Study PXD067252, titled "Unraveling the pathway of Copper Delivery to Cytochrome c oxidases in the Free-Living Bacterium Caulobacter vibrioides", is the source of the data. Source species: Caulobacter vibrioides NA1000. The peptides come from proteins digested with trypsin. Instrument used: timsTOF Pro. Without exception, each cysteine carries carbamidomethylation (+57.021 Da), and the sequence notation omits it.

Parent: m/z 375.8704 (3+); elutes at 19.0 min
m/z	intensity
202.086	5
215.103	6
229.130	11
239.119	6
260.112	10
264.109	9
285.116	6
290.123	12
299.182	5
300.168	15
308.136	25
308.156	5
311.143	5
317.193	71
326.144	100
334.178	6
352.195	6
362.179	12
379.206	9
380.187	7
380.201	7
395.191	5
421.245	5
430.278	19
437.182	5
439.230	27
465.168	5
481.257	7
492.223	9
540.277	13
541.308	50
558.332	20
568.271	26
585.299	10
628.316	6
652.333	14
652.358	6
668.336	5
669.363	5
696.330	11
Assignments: [(317.193, "y3 +AAR"), (430.278, "y4 +I"), (558.332, "y5 +Q"), (326.144, "b3 +STH"), (439.230, "b4 +I"), (568.271, "b5 +E"), (696.330, "b6 +Q"), (229.130, "y2-NH3"), (299.182, "y3-H2O"), (300.168, "y3-NH3"), (541.308, "y5-NH3"), (669.363, "y6-H2O"), (308.136, "b3-H2O"), (540.277, "a5"), (668.336, "a6"), (352.195, "internal THI")]
Suggested sequence: STHIEQIAAR
P(correct): 0.99
Mods: none
Molecular formula: C47H80N16O16
Mass error: -3.9 ppm
Matched intensity: 69%
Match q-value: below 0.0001
Precursor neutral mass: 1124.589 Da
Order taken from the database: S1-H3, A8-R10